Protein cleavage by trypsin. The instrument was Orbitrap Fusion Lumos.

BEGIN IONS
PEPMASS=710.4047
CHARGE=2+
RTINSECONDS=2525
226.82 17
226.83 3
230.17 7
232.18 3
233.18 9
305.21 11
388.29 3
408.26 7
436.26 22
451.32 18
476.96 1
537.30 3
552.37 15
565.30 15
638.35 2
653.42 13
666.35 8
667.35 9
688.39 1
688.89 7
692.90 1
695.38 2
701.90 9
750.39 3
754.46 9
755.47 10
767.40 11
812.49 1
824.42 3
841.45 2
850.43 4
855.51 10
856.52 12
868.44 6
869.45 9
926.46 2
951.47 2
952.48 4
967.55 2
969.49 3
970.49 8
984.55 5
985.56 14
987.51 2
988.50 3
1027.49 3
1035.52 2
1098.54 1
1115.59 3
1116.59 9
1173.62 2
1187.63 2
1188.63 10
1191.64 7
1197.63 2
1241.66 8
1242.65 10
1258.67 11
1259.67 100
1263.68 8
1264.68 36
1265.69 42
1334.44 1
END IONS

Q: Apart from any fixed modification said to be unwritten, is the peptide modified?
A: Yes - a TMTpro tag on the N-terminus and a TMTpro tag on K7.

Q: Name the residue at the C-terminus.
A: Residue: lysine (K).

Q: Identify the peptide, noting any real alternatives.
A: [+304.2071]-METTTTK[+304.2071] (prob. 0.99)

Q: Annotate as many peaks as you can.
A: 305.21 -> tag ion, 408.26 -> a1+, 436.26 -> b1+, 451.32 -> y1+, 537.30 -> a2+, 552.37 -> y2+, 565.30 -> b2+, 638.35 -> a3+, 653.42 -> y3+, 666.35 -> b3+, 754.46 -> y4+, 767.40 -> b4+, 850.43 -> b5-H2O+, 855.51 -> y5+, 868.44 -> b5+, 951.47 -> b6-H2O+, 969.49 -> b6+, 984.55 -> y6+

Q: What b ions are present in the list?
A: b1, b2, b3, b4, b5 and b6.

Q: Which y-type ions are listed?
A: y1, y2, y3, y4, y5 and y6.

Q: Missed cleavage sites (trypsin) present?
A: No, none.

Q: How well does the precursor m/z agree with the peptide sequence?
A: The expected m/z is 710.4041, making the error +0.9 ppm.